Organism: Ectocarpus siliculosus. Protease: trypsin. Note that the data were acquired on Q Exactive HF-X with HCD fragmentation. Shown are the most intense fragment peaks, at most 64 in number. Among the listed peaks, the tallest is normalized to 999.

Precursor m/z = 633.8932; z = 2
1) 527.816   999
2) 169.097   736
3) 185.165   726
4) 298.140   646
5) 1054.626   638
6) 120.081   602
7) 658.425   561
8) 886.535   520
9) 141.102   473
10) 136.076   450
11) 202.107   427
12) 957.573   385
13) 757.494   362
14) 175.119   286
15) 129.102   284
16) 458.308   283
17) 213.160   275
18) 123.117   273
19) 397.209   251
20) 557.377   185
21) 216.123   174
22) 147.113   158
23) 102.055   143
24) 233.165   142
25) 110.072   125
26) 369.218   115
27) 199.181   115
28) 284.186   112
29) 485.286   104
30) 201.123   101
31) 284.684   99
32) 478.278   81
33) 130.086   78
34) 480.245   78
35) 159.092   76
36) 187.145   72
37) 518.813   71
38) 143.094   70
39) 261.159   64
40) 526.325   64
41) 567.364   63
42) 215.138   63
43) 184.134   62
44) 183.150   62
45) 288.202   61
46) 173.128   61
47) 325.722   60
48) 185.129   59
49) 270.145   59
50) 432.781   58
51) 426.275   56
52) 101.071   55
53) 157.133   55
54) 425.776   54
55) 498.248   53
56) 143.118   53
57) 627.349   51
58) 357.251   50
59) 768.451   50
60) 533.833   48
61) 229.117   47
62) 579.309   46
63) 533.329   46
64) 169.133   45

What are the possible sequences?
IVPAEVTVGLLR 99%

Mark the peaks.
102.055 = immonium E, 141.102 = int PA-28, 169.097 = int PA, 173.128 = int VT-28, 175.119 = y1, 185.165 = a2, 201.123 = int VT, 213.160 = b2, 229.117 = int EV, 288.202 = y2, 298.140 = int PAE, 397.209 = int VPAE, 458.308 = y4, 518.813 = y10-18^2, 527.816 = y10^2, 557.377 = y5, 658.425 = y6, 757.494 = y7, 886.535 = y8, 957.573 = y9, 1054.626 = y10

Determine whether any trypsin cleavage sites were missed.
No, none.

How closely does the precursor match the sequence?
The theoretical m/z is 633.8926, which gives an error of +0.9 ppm.

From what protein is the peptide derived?
UMP-CMP kinase (Esi_0064_0085, D8LRC1), residues 114 to 125.

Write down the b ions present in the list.
b2.